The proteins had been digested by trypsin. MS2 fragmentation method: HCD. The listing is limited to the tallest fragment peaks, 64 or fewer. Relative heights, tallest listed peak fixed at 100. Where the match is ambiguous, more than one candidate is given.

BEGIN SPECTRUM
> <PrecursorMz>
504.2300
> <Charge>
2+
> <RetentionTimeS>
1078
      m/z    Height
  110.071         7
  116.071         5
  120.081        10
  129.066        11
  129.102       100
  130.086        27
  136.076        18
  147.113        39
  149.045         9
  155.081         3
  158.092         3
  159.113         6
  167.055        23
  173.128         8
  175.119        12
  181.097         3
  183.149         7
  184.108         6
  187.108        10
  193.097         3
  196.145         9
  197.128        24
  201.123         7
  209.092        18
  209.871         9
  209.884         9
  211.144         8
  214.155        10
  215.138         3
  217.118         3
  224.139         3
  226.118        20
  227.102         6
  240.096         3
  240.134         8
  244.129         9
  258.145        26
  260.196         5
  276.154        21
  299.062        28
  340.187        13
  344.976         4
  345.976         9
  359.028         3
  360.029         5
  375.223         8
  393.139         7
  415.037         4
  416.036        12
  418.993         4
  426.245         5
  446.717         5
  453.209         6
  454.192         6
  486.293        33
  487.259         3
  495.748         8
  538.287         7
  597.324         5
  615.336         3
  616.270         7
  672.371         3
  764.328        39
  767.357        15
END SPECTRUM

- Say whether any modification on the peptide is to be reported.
  Yes. Modification entry: methylthio (MMTS) blocking on C3.

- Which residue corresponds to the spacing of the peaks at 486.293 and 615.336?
  That is a gap of 129.043, so it matches glutamate (E) (residue mass 129.043).

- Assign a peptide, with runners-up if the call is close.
  DKC[+45.9877]EPLEK
Certainty: almost certain

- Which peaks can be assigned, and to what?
  129.10 → y1-H2O
764.33 → y6
147.11 → y1
486.29 → y4
130.09 → y1-NH3
258.15 → y2-H2O
276.15 → y2
226.12 → b2-H2O
340.19 → EPL internal
244.13 → b2
227.10 → b2-NH3
446.72 → y7²⁺
597.32 → y5-H2O
615.34 → y5

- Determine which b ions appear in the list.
  b2.